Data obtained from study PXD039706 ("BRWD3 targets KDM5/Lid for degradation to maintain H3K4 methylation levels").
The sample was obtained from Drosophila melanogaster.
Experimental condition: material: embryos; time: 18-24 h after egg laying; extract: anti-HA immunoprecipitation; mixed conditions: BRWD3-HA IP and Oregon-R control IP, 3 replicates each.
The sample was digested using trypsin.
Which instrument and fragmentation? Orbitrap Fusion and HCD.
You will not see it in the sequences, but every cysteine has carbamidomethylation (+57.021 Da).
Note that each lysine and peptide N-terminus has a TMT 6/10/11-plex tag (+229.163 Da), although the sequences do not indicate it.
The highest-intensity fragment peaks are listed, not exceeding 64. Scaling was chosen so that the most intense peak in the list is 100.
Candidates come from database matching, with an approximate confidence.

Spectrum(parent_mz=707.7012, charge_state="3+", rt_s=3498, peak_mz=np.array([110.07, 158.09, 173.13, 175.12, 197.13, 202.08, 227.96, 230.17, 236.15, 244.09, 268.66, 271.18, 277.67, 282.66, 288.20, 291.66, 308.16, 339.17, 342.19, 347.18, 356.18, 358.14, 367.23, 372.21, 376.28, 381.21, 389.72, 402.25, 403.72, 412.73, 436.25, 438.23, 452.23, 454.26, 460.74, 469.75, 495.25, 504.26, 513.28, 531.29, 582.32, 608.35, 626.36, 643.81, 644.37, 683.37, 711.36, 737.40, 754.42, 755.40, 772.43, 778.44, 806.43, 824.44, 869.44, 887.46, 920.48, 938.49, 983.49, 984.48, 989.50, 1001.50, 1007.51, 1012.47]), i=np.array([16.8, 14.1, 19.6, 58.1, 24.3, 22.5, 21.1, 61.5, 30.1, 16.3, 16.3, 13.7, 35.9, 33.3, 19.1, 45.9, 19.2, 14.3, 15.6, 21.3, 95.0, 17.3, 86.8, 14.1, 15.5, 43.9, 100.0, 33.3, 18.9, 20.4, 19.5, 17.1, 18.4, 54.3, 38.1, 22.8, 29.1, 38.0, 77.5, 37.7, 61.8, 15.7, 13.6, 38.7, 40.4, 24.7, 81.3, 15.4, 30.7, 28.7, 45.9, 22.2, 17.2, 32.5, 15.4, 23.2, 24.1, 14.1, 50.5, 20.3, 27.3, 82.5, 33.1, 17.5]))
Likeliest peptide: HSQELNS[Dehydrated]INDQLENLR, probability 0.90
Modified residues: dehydration on S7 | Molecular formula: C86[13C]4H146N27[15N]O31 | Calculated monoisotopic mass: 2120.0813 Da | Matched intensity: 74% | Bond coverage: 15 of 15
Ion assignments:
ion	m/z
imm. H	110.07
y1-NH3	158.09
y1	175.12
tag ion	230.17
internal DQ	244.09
y2-NH3	271.18
b3-H2O^2+	282.66
y2	288.20
b3^2+	291.66
b4-H2O^2+	347.18
b4^2+	356.18
internal NDQ	358.14
b1	367.23
y3	402.25
b5-H2O^2+	403.72
b5^2+	412.73
b2-H2O	436.25
b2	454.26
b6-H2O^2+	460.74
b6^2+	469.75
b7-H2O^2+	495.25
b7^2+	504.26
y4-H2O	513.28
y4	531.29
b3	582.32
y5-H2O	626.36
y5	644.37
a4	683.37
b4	711.36
y6-H2O	754.42
y6-NH3	755.40
y6	772.43
b5-H2O	806.43
b5	824.44
y7-H2O	869.44
y7	887.46
b6-H2O	920.48
b6	938.49
y8-H2O	983.49
y8-NH3	984.48
b7-H2O	989.50
y8	1001.50
b7	1007.51